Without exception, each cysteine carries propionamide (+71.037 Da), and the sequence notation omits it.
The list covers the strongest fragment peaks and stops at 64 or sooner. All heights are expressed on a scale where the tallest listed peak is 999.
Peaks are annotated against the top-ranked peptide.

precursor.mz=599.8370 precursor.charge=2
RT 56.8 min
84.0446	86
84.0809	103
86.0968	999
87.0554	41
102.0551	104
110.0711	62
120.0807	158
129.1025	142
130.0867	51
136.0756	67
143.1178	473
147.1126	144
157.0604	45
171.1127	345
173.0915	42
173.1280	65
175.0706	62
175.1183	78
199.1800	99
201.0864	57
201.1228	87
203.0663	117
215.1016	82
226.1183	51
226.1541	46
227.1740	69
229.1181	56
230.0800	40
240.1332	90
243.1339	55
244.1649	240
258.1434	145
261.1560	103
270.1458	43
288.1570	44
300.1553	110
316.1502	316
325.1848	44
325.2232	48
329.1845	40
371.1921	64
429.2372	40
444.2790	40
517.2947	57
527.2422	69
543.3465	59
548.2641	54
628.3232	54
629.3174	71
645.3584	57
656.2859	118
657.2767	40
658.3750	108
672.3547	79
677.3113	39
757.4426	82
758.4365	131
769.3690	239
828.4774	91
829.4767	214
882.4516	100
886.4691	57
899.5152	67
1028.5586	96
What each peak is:
- y1 +K, 147.11
- y2 +P, 244.16
- y4 +SL, 444.28
- y5 +V, 543.35
- y6 +D, 658.38
- y7 +V, 757.44
- y8 +A, 828.48
- y9 +A, 899.52
- y10 +E, 1028.56
- b2 +AV, 171.11
- b3 +E, 300.16
- b4 +A, 371.19
- y1-H2O, 129.10
- y1-NH3, 130.09
- y2-H2O, 226.15
- a2, 143.12
- int(EA-CO), 173.09
- int(SL-CO), 173.13
- int(EA), 201.09
- int(SL), 201.12
- int(VD), 215.10
- int(VE), 229.12
- imm. E-H2O, 84.04
- imm. K-NH3, 84.08
- imm. L/I, 86.10
- imm. E, 102.06
Top candidate: AVEAAVDVSLPK
Certainty: secure
Molecular formula: C53H91N13O18; Monoisotopic mass: 1197.6605 Da; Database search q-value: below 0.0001; Taxon: Bos taurus; Measured neutral mass: 1197.659 Da; Residues the ladder does not order: A1-V2, S9-L10

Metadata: The sample was taken from Bos taurus. Conditions of this sample: strain: German Holstein; material: kidney cortex and medulla; medium: total mixed ration, 15% crude protein. The peptides result from digestion with trypsin. Spectra were acquired on Q Exactive HF.